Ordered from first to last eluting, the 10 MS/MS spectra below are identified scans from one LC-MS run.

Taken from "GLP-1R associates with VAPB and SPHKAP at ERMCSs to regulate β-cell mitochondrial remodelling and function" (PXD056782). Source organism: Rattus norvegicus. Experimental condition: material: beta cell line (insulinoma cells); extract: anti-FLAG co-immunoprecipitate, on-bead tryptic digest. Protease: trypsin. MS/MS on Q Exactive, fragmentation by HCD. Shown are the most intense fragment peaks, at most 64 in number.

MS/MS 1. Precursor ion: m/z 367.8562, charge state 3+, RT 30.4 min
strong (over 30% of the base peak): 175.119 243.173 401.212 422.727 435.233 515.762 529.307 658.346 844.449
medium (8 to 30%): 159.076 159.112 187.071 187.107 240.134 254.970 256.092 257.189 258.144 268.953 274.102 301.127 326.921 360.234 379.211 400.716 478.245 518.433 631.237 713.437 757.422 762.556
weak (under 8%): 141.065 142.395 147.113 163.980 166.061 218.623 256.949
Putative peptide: AGESVEKPER, near certain
From protein: DNA (cytosine-5)-methyltransferase 1 (Dnmt1, Q9Z330); Neutral mass: 1100.547 Da
Ion assignments: 175.119 y1+ | 401.212 y3+ | 529.307 y4+ | 658.346 y5+ | 757.422 y6+ | 379.211 y6++ | 844.449 y7+ | 422.727 y7++ | 515.762 y9++ | 478.245 y8-H2O++ | 159.076 int. GE-CO | 159.112 int. SV-CO | 187.071 int. GE | 187.107 int. SV | 240.134 int. EK-H2O | 256.092 int. GES-H2O | 258.144 int. EK | 274.102 int. GES

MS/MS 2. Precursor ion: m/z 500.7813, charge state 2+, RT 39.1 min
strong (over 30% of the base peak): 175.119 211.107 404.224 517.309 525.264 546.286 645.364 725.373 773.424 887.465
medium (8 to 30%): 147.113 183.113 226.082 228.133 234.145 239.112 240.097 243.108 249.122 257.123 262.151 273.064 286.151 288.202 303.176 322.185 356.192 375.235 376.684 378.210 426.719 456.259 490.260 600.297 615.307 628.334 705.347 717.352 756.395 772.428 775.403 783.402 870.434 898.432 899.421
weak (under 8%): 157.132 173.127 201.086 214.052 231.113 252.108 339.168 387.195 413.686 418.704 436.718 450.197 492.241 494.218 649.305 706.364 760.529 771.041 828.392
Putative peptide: LNQQLTQR, near certain
From protein: A-kinase anchoring protein 9 (Akap9, A0A0G2K548); Neutral mass: 999.548 Da
Ion assignments: 175.119 y1+ | 303.176 y2+ | 404.224 y3+ | 517.309 y4+ | 645.364 y5+ | 773.424 y6+ | 887.465 y7+ | 228.133 b2+ | 356.192 b3+ | 286.151 y2-NH3+ | 387.195 y3-NH3+ | 628.334 y5-NH3+ | 756.395 y6-NH3+ | 378.210 y6-H2O++ | 870.434 y7-NH3+ | 211.107 b2-NH3+ | 339.168 b3-NH3+ | 243.108 int. NQ | 257.123 int. QQ

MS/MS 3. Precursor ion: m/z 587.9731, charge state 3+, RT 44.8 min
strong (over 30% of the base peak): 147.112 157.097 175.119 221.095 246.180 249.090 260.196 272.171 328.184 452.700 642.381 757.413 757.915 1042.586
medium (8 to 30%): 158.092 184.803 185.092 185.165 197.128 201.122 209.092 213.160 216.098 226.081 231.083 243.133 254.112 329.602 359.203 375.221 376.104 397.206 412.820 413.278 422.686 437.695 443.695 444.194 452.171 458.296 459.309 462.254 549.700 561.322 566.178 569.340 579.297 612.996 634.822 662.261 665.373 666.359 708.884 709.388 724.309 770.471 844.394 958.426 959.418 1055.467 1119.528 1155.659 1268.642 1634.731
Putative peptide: M(ox)TPSSSLGSQKPVAEVK, near certain
From protein: Senataxin (Setx, A0A8I5ZYQ6); Neutral mass: 1760.897 Da
Ion assignments: 147.112 y1+ | 246.180 y2+ | 375.221 y3+ | 642.381 y6+ | 770.471 y7+ | 1042.586 y10+ | 1155.659 y11+ | 665.373 y13++ | 708.884 y14++ | 757.413 y15++ | 249.090 b2+ | 569.340 y11-H2O++ | 185.092 b2-CH4SO+ | 231.083 b2-H2O+ | 221.095 a2+ | 397.206 int. PVAE | 709.388 y14++ iso1 | 757.915 y15++ iso1

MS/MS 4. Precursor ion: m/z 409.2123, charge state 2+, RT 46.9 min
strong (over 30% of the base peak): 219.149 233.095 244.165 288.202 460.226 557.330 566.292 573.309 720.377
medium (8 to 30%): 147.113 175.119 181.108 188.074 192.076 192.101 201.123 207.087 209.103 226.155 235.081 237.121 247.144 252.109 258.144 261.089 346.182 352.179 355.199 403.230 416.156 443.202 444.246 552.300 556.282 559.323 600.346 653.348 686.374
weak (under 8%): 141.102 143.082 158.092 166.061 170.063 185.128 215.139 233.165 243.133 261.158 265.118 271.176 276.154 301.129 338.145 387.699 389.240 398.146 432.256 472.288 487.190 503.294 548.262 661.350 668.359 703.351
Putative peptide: MEIAEPK, very likely
Neutral mass: 816.410 Da
Ion assignments: 147.113 y1+ | 244.165 y2+ | 444.246 y4+ | 557.330 y5+ | 686.374 y6+ | 261.089 b2+ | 226.155 y2-H2O+ | 355.199 y3-H2O+ | 668.359 y6-H2O+ | 233.095 a2+ | 346.182 a3+

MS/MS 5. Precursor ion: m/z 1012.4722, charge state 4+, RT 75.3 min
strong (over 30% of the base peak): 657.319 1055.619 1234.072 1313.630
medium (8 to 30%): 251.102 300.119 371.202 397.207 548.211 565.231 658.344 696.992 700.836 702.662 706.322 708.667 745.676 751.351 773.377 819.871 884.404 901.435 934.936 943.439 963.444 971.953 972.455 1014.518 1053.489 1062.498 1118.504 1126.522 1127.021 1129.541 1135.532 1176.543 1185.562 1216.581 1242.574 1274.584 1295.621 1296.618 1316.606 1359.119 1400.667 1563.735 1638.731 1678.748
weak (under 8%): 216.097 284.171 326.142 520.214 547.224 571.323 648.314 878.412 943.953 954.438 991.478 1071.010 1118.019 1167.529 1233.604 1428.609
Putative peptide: QSPDHPTVGAGMLHITENGPTEVDYSPSDIQDSSLSHK, near certain
From protein: Microtubule-associated protein 1B (Map1b, P15205); Neutral mass: 4045.860 Da
Ion assignments: 284.171 y2+ | 371.202 y3+ | 571.323 y5+ | 658.344 y6+ | 773.377 y7+ | 901.435 y8+ | 1014.518 y9+ | 1129.541 y10+ | 1216.581 y11+ | 1313.630 y12+ | 657.319 y12++ | 1400.667 y13+ | 700.836 y13++ | 1563.735 y14+ | 1678.748 y15+ | 1062.498 y30+++ | 216.097 b2+ | 565.231 b5+ | 943.439 b18++ | 971.953 b19++ | 648.314 b19+++ | 1071.010 b21++ | 1135.532 b22++ | 1242.574 b24++ | 884.404 y8-NH3+ | 1295.621 y12-H2O+ | 1296.618 y12-NH3+ | 547.224 b5-H2O+ | 548.211 b5-NH3+ | 972.455 b10-H2O+ | 1274.584 b13-NH3+ | 706.322 b14-NH3++ | 934.936 b18-NH3++ | 963.444 b19-NH3++ | 1126.522 b22-H2O++ | 1127.021 b22-NH3++ | 1176.543 b23-NH3++ | 1234.072 b24-NH3++ | 1359.119 b26-NH3++ | 251.102 int. YS | 300.119 int. SPD

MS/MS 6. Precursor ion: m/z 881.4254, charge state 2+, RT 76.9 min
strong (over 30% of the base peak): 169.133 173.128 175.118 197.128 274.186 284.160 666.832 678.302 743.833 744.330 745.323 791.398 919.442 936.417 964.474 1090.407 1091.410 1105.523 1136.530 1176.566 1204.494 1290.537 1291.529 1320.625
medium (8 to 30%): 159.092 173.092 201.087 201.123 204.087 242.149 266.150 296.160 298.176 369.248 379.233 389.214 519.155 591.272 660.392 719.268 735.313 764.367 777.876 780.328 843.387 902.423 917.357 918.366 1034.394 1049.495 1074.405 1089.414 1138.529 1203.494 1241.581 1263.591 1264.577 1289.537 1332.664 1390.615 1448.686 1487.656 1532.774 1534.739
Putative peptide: EALQGSAWQLSSDDVR, near certain
Neutral mass: 1760.836 Da
Ion assignments: 175.118 y1+ | 274.186 y2+ | 389.214 y3+ | 591.272 y5+ | 678.302 y6+ | 791.398 y7+ | 919.442 y8+ | 1105.523 y9+ | 1176.566 y10+ | 1263.591 y11+ | 1320.625 y12+ | 1448.686 y13+ | 201.087 b2+ | 843.387 b8+ | 902.423 y8-NH3+ | 296.160 b3-H2O+ | 1241.581 b12-NH3+ | 173.092 a2+ | 159.092 immonium W

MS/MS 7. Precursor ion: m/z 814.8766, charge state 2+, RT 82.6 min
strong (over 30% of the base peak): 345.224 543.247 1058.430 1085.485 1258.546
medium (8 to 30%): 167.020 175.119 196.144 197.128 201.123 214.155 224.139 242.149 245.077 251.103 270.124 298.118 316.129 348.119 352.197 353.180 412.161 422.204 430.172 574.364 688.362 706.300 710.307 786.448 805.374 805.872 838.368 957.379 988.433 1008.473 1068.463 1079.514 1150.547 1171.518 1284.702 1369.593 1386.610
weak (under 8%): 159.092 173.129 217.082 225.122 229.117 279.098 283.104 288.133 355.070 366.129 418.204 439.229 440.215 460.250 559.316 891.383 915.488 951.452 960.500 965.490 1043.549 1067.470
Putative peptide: DYSIAAGLQYEGGER, very likely
Neutral mass: 1627.739 Da
Ion assignments: 175.119 y1+ | 418.204 y4+ | 710.307 y6+ | 838.368 y7+ | 951.452 y8+ | 1008.473 y9+ | 1079.514 y10+ | 1150.547 y11+ | 279.098 b2+ | 366.129 b3+ | 348.119 b3-H2O+ | 251.103 a2+ | 805.872 prec-H2O++

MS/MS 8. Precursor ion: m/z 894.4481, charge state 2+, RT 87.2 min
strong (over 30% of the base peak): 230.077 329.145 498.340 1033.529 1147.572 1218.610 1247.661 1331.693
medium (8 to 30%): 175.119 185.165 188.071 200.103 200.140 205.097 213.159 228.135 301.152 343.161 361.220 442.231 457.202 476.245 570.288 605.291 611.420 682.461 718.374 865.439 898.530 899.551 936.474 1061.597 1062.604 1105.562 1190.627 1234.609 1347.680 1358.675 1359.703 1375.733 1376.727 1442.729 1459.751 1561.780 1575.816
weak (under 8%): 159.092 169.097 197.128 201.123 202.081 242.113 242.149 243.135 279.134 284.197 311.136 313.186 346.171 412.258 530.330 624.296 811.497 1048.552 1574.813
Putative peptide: NDVQIANPAFIEDSVR, near certain
Neutral mass: 1786.882 Da
Ion assignments: 175.119 y1+ | 361.220 y3+ | 476.245 y4+ | 605.291 y5+ | 718.374 y6+ | 865.439 y7+ | 936.474 y8+ | 1033.529 y9+ | 1147.572 y10+ | 1218.610 y11+ | 1331.693 y12+ | 1459.751 y13+ | 230.077 b2+ | 329.145 b3+ | 457.202 b4+ | 570.288 b5+ | 1442.729 y13-NH3+ | 311.136 b3-H2O+ | 624.296 b6-NH3+ | 202.081 a2+ | 301.152 a3+ | 169.097 int. PA | 200.140 int. VQ-CO | 228.135 int. VQ | 242.149 int. QI | 243.135 int. IE | 313.186 int. QIA | 343.161 int. DVQ
Apparently also in the isolation window: VLAQQGEYSEAIPILR (2+, m/z 893.99): 213.159 b2+ | 284.197 b3+ | 412.258 b4+ | 498.340 y4+ | 611.420 y5+ | 682.461 y6+ | 811.497 y7+ | 898.530 y8+ | 1061.597 y9+ | 1247.661 y11+ | 1574.813 y14+

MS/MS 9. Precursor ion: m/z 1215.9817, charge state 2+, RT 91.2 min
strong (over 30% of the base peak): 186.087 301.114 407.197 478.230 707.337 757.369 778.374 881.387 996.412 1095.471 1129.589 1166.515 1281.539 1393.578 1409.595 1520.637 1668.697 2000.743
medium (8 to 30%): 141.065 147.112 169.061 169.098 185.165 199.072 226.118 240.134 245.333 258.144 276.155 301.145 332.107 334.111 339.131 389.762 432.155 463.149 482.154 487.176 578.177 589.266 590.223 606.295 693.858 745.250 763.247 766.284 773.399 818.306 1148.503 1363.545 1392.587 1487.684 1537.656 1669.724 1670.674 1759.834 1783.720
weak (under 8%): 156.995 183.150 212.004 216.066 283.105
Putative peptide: NADMSEDMQQDAVDCATQAMEK, near certain
From protein: Dynein light chain 2, cytoplasmic (Dynll2, Q78P75); Neutral mass: 2429.949 Da
Ion assignments: 147.112 y1+ | 276.155 y2+ | 407.197 y3+ | 478.230 y4+ | 606.295 y5+ | 707.337 y6+ | 778.374 y7+ | 881.387 y8+ | 996.412 y9+ | 1095.471 y10+ | 1166.515 y11+ | 1281.539 y12+ | 1409.595 y13+ | 1537.656 y14+ | 1668.697 y15+ | 1783.720 y16+ | 186.087 b2+ | 301.114 b3+ | 432.155 b4+ | 763.247 b7+ | 258.144 y2-H2O+ | 589.266 y5-NH3+ | 1148.503 y11-H2O+ | 1392.587 y13-NH3+ | 1520.637 y14-NH3+ | 169.061 b2-NH3+ | 283.105 b3-H2O+ | 745.250 b7-H2O+ | 332.107 int. SED | 463.149 int. DMSE | 1393.578 y13-NH3+ iso1

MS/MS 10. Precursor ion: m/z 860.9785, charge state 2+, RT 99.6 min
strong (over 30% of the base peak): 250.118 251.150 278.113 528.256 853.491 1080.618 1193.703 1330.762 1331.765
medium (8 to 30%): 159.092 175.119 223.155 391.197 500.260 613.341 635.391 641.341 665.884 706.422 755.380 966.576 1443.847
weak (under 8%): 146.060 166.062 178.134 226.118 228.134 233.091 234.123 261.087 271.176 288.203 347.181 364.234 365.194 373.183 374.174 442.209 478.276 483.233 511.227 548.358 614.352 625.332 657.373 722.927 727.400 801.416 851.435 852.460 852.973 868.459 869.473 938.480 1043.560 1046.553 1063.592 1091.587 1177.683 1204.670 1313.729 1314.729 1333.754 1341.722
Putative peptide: NYIHLNLFASFILR, near certain
Neutral mass: 1719.942 Da
Ion assignments: 175.119 y1+ | 288.203 y2+ | 548.358 y4+ | 635.391 y5+ | 706.422 y6+ | 853.491 y7+ | 966.576 y8+ | 1080.618 y9+ | 1193.703 y10+ | 1330.762 y11+ | 665.884 y11++ | 1443.847 y12+ | 278.113 b2+ | 391.197 b3+ | 528.256 b4+ | 641.341 b5+ | 755.380 b6+ | 868.459 b7+ | 271.176 y2-NH3+ | 1063.592 y9-NH3+ | 1313.729 y11-NH3+ | 657.373 y11-NH3++ | 261.087 b2-NH3+ | 373.183 b3-H2O+ | 374.174 b3-NH3+ | 511.227 b4-NH3+ | 851.435 b7-NH3+ | 250.118 a2+ | 500.260 a4+ | 613.341 a5+ | 852.460 prec-NH3++ | 223.155 int. IH-CO | 228.134 int. LN | 251.150 int. IH | 364.234 int. IHL | 365.194 int. HLN | 478.276 int. IHLN | 1314.729 y11-NH3+ iso1 | 1331.765 y11+ iso1